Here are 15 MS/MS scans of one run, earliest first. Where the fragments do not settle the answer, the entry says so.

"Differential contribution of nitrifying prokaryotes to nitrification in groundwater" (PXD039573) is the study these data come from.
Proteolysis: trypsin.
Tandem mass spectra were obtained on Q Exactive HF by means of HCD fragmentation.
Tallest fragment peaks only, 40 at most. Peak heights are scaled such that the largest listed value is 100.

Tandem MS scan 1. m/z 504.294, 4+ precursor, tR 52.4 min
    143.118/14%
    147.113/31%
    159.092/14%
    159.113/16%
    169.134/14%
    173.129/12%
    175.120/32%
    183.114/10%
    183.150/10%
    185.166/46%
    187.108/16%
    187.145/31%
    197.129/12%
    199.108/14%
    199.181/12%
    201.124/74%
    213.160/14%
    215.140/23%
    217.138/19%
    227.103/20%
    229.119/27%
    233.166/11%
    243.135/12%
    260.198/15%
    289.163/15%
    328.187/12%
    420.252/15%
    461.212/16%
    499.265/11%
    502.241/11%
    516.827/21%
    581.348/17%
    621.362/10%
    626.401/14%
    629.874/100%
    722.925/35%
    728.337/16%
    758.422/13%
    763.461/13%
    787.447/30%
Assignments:
175.120: y1
626.401: y5
516.827: y8^2
581.348: y9^2
629.874: y10^2
420.252: y10^3
722.925: y12^2
787.447: y13^2
213.160: b2
328.187: b3
621.362: y10-17^2
185.166: a2
159.113: SV-28 internal
169.134: VP-28 internal
187.108: SV internal
197.129: VP internal
199.108: PE-28 internal
201.124: DL-28 internal
215.140: LQ(+0.98)-28 internal
227.103: PE internal
229.119: DL internal
243.135: LQ(+0.98) internal
Candidate: LVDLQ(+0.98)SVPELHRPIIQR (very likely, 90%)
Matched intensity: 68% | Measured neutral mass: 2013.147 Da

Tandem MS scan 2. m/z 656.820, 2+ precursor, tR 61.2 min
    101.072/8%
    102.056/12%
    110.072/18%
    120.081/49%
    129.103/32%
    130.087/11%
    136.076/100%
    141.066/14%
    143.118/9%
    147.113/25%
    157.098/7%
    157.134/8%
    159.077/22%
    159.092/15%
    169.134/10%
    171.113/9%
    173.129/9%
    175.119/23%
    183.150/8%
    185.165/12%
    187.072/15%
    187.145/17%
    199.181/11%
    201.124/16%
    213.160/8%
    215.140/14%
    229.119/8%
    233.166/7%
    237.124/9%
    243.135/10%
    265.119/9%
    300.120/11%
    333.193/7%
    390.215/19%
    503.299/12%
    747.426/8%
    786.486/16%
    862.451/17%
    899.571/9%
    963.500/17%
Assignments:
147.113: y1
333.193: y2
390.215: y3
503.299: y4
747.426: y6
862.451: y7
963.500: y8
187.072: b2
129.103: y1-18
130.087: y1-17
159.077: a2
143.118: LG-28 internal
171.113: LG internal
237.124: YT-28 internal
265.119: YT internal
102.056: imm(E)
136.076: imm(Y)
159.092: imm(W)
Candidate: GEYTDMLLGWK (near certain, 99%)
Matched intensity: 55% | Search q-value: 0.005 | Measured neutral mass: 1311.625 Da | Cleavage: one end was not made by the enzyme

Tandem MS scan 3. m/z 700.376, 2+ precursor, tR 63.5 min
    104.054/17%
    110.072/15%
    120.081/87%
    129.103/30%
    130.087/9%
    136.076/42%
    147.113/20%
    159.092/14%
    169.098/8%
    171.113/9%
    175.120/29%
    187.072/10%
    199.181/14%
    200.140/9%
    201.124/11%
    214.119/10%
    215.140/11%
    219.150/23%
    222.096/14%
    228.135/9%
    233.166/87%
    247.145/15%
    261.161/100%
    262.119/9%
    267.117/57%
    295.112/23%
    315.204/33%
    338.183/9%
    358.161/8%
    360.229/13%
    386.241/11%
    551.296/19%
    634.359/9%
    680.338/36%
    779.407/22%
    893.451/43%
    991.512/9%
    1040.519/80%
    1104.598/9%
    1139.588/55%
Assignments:
175.120: y1
338.183: y2
551.296: y4
680.338: y5
779.407: y6
893.451: y7
1040.519: y8
1139.588: y9
261.161: b2
360.229: b3
233.166: a2
214.119: NV internal
219.150: FV-28 internal
247.145: FV internal
262.119: FN internal
120.081: imm(F)
136.076: imm(Y)
Candidate: IFVFNVENVYR (likely, 75%)
Measured neutral mass: 1398.737 Da

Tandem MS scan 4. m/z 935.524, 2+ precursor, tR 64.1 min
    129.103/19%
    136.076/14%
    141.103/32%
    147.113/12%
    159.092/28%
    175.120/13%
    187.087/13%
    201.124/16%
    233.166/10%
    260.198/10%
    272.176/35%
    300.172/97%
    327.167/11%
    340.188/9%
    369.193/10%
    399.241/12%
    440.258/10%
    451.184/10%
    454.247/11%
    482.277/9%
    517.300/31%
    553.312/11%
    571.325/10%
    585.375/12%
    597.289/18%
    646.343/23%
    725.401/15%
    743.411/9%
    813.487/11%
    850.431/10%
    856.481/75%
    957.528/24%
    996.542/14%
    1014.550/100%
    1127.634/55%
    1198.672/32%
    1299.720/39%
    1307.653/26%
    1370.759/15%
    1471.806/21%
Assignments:
147.113: y1
260.198: y2
517.300: y5
646.343: y6
957.528: y9
1127.634: y11
1198.672: y12
1299.720: y13
1370.759: y14
1471.806: y15
300.172: b2
399.241: b3
571.325: b5
743.411: b7
129.103: y1-18
482.277: b4-18
553.312: b5-18
725.401: b7-18
272.176: a2
201.124: VT internal
340.188: PIE internal
597.289: PIEGAE internal
159.092: imm(W)
Candidate: LWVTATAIGTPIEGAEIK (likely, 75%)
Measured neutral mass: 1869.033 Da

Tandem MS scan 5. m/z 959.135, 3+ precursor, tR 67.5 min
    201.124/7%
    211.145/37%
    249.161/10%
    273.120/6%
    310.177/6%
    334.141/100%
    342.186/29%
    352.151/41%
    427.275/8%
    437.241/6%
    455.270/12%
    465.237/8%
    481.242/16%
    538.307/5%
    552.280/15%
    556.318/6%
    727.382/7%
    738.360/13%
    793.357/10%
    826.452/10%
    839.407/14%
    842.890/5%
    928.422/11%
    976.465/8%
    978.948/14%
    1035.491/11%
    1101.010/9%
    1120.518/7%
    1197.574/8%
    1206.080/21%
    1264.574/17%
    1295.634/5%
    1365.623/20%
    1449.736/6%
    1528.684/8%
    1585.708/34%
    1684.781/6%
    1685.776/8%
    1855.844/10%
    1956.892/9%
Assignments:
310.177: y2
481.242: y4
552.280: y5
738.360: y6
839.407: y7
976.465: y8
1120.518: y10
1264.574: y12
1365.623: y13
1528.684: y14
1585.708: y15
793.357: y15^2
1684.781: y16
842.890: y16^2
1855.844: y18
928.422: y18^2
1956.892: y19
978.948: y19^2
1035.491: y20^2
1101.010: y21^2
1206.080: y23^2
352.151: b3
465.237: b4
1197.574: y23-17^2
334.141: b3-18
437.241: a4
211.145: LP internal
273.120: TGN internal
342.186: PLM internal
455.270: LPLM internal
556.318: PLMLT internal
1685.776: y16 isotope
Candidate: STYLPLMLTGNVGYTGSGSHTWAGNYK (likely, 75%)
Measured neutral mass: 2874.383 Da

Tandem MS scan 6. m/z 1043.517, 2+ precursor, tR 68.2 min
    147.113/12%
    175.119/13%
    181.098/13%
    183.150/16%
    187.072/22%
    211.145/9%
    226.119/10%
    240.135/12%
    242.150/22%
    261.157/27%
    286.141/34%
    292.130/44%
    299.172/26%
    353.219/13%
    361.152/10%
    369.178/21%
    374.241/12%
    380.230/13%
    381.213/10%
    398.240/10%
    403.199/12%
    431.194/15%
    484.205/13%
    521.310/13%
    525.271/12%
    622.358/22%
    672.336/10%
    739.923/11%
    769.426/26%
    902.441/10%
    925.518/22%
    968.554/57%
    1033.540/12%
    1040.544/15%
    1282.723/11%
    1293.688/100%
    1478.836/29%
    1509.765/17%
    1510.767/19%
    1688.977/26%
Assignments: none made
Candidate: no peptide assigned
Measured neutral mass: 2085.019 Da

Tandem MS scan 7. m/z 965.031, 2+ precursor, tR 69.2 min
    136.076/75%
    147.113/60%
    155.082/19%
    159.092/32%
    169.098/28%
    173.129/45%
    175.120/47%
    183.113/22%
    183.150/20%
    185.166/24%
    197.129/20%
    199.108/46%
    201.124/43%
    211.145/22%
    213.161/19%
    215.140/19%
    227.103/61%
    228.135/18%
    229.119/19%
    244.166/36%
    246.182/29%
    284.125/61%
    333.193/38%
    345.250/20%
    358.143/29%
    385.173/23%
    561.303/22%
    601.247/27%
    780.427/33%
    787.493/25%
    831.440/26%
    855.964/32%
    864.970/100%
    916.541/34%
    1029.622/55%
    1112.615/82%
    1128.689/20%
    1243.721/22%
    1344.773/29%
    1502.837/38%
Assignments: none made
Candidate: unassigned
Measured neutral mass: 1928.047 Da

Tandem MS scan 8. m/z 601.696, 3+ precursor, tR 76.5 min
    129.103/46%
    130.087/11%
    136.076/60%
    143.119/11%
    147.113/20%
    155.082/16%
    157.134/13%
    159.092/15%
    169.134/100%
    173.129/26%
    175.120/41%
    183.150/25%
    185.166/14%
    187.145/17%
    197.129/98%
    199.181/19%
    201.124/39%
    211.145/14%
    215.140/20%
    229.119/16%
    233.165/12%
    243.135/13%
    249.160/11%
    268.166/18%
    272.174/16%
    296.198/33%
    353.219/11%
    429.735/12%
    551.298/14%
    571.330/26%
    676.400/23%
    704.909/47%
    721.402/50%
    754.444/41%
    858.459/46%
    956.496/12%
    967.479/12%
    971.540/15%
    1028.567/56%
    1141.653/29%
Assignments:
175.120: y1
551.298: y5
721.402: y7
858.459: y8
429.735: y8^2
971.540: y9
1028.567: y10
1141.653: y11
571.330: y11^2
676.400: y13^2
704.909: y14^2
754.444: y15^2
197.129: b2
296.198: b3
169.134: a2
155.082: GP internal
183.150: PI-28 internal
211.145: PI internal
268.166: GPI internal
353.219: PVVG internal
Candidate: VPVVGPILGLHGLFATGR (likely, 75%)
Measured neutral mass: 1802.066 Da

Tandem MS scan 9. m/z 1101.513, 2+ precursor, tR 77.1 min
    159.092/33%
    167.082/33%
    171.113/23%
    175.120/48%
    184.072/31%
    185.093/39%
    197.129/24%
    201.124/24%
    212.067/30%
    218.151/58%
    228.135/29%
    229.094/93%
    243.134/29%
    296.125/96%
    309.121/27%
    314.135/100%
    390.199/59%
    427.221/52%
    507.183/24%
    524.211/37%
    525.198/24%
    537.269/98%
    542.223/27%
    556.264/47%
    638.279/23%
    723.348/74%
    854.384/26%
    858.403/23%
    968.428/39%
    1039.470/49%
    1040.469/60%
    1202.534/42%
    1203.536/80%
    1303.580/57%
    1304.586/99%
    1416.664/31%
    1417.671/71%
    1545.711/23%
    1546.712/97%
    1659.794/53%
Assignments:
218.151: y2
390.199: y4
537.269: y5
723.348: y6
854.384: y7
968.428: y8
1039.470: y9
1202.534: y10
1303.580: y11
1416.664: y12
1545.711: y13
229.094: b2
542.223: b5
201.124: y2-17
212.067: b2-17
309.121: b3-17
524.211: b5-18
525.198: b5-17
638.279: b6-17
167.082: PS-18 internal
185.093: PS internal
243.134: EI internal
296.125: PSE-18 internal
314.135: PSE internal
427.221: PSEI internal
556.264: PSEIE internal
159.092: imm(W)
1040.469: y9 isotope
1203.536: y10 isotope
1304.586: y11 isotope
1417.671: y12 isotope
1546.712: y13 isotope
Candidate: NNPSEIELTYANMWFGDAK isolated at M+2 (near certain, 99%)
Matched intensity: 87% | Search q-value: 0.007 | Measured neutral mass: 2201.011 Da (M+2 peak)

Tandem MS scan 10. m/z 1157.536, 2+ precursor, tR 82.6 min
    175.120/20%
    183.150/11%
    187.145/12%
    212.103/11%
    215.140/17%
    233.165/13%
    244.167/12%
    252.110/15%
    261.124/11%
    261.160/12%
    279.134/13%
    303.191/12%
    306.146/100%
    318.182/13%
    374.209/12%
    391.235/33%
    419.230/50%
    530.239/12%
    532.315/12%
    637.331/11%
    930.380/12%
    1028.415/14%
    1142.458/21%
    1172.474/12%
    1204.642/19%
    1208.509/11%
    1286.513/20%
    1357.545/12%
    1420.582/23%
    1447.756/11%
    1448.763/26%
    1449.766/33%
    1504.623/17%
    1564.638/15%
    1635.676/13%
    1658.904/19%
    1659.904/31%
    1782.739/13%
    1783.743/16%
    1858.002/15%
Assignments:
279.134: y2
530.239: y4
1208.509: y10
1420.582: y12
1564.638: y14
1635.676: y15
1782.739: y16
306.146: b3
419.230: b4
532.315: b5
261.124: y2-18
391.235: a4
318.182: GFI internal
1783.743: y16 isotope
Candidate: TGFIIFAGSPDGVMDEFHNPY (very likely, 90%)
Matched intensity: 44% | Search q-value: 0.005 | Measured neutral mass: 2313.057 Da | Cleavage: one end was not made by the enzyme

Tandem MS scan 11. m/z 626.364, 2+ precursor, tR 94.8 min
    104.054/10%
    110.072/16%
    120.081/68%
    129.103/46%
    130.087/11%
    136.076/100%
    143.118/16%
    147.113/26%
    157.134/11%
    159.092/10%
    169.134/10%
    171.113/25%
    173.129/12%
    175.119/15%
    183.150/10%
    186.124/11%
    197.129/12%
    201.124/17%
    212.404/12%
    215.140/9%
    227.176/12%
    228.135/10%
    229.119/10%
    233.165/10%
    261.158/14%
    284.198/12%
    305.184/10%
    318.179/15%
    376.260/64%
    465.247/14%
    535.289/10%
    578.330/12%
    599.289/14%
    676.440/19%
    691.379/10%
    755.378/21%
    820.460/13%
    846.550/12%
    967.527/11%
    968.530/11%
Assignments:
147.113: y1
261.158: y2
318.179: y3
465.247: y4
578.330: y5
820.460: y7
967.527: y8
171.113: b2
284.198: b3
129.103: y1-18
130.087: y1-17
143.118: a2
120.081: imm(F)
968.530: y8 isotope
Candidate: IGLFELLFGNK isolated at M+1 (near certain, 99%)
Matched intensity: 39% | Measured neutral mass: 1250.713 Da (M+1 peak)

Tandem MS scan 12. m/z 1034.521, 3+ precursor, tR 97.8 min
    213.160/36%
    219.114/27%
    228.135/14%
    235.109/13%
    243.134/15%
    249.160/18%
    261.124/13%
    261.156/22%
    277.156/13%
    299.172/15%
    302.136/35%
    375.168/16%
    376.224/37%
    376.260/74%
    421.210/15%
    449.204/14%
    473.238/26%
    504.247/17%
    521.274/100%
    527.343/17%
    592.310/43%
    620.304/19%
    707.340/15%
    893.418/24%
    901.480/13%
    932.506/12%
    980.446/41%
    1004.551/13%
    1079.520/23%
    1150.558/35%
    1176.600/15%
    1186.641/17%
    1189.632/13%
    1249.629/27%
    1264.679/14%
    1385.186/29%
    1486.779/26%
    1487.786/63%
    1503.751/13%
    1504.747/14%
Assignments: none made
Candidate: not identified
Measured neutral mass: 3100.541 Da

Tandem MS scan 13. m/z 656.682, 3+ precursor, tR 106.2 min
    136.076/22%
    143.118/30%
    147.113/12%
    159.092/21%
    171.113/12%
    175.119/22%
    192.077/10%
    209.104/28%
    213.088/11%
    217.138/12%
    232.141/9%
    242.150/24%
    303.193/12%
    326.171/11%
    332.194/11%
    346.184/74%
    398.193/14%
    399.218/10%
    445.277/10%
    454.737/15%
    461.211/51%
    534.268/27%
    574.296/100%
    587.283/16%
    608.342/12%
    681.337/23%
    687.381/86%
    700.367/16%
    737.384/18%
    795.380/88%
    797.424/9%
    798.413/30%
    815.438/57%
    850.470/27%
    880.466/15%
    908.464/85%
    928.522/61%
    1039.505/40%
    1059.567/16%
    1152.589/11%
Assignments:
175.119: y1
232.141: y2
346.184: y3
461.211: y4
574.296: y5
687.381: y6
815.438: y7
928.522: y8
1059.567: y9
209.104: b2
534.268: b5
681.337: b6
795.380: b7
398.193: b7^2
908.464: b8
454.737: b8^2
1039.505: b9
1152.589: b10
797.424: y7-18
798.413: y7-17
399.218: y7-18^2
880.466: a8
213.088: PD internal
242.150: LQ internal
326.171: PDI internal
587.283: PDIFN internal
700.367: PDIFNI internal
Candidate: AHPDIFNIMLQILDNGR isolated at M+1 (near certain, 99%)
Matched intensity: 82% | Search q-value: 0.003 | Measured neutral mass: 1967.024 Da (M+1 peak)

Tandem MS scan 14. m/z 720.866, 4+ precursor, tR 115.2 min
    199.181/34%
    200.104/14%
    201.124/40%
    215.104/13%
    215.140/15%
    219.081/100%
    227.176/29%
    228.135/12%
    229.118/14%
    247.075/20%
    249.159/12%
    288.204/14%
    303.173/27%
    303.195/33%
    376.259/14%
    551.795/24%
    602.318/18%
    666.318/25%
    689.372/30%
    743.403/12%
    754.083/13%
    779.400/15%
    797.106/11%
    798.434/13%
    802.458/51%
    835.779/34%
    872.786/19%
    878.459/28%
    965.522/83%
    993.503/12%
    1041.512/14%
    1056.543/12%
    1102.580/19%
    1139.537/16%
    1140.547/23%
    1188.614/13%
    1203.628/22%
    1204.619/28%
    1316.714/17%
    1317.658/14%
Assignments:
288.204: y2
689.372: y5
802.458: y6
965.522: y7
1102.580: y8
551.795: y8^2
1203.628: y9
602.318: y9^2
1316.714: y10
754.083: y18^3
797.106: y19^3
878.459: y21^3
247.075: b2
219.081: a2
199.181: LI-28 internal
215.140: IT internal
227.176: LI internal
Candidate: DMEDELRPIGMYLITHYIWNTIR isolated at M+1 (very likely, 90%)
Matched intensity: 55% | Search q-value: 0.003 | Measured neutral mass: 2879.435 Da (M+1 peak)

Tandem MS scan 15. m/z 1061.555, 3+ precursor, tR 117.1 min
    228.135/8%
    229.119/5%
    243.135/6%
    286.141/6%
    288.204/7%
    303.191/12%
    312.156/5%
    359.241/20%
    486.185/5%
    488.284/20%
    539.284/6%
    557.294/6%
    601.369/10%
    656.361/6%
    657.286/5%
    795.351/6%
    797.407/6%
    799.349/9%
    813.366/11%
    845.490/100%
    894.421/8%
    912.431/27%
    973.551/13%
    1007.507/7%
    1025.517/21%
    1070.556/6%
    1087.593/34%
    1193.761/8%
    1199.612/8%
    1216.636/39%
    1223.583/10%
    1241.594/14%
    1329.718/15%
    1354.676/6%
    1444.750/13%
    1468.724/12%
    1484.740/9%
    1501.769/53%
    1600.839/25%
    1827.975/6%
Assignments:
288.204: y2
359.241: y3
488.284: y4
601.369: y5
845.490: y7
973.551: y8
1087.593: y9
1216.636: y10
1329.718: y11
1444.750: y12
1501.769: y13
1600.839: y14
1827.975: y17
229.119: b2
286.141: b3
813.366: b8
912.431: b9
1025.517: b10
1241.594: b12
1354.676: b13
1468.724: b15
1199.612: y10-17
656.361: y11-18^2
1484.740: y13-17
795.351: b8-18
894.421: b9-18
1007.507: b10-18
1223.583: b12-18
228.135: IGG internal
243.135: EI internal
Candidate: LDGPDTDVVISEIGGIVGDIENQPFLEAIR isolated at M+1 (near certain, 99%)
Matched intensity: 88% | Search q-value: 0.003 | Measured neutral mass: 3181.643 Da (M+1 peak)